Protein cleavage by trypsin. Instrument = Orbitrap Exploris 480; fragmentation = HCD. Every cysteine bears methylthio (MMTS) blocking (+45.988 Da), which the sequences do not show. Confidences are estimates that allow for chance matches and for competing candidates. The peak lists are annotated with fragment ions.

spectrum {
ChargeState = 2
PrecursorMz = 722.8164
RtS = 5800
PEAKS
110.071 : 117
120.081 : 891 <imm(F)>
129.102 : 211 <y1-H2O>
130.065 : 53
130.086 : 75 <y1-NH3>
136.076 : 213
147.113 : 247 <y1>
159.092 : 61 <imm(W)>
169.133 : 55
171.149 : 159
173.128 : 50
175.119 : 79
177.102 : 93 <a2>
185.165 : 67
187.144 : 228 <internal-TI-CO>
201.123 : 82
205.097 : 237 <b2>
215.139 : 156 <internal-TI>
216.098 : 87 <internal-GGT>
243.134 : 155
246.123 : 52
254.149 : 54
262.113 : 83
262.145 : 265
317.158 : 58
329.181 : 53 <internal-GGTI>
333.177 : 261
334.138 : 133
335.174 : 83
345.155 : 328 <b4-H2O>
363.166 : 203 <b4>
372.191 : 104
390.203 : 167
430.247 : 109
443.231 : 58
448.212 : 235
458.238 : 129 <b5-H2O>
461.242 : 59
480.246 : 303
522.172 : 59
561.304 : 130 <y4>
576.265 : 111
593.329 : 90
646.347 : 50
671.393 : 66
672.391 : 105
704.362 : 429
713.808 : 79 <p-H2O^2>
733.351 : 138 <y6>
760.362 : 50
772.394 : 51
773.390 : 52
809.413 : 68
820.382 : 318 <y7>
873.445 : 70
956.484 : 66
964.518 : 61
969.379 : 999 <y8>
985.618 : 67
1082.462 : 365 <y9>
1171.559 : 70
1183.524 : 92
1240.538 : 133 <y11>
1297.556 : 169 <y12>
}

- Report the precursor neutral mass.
  1443.618 Da = 2 × (m/z − 1.00728).

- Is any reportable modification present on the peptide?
  No reportable modification.

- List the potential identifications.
  FGGTICSGDIWDK
Confidence in the match: 99%

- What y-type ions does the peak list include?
  y1, y4, y6, y7, y8, y9, y11 and y12.

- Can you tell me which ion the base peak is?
  m/z 969.379 corresponds to y8, i.e. the last 8 residues (CSGDIWDK), charge 1+.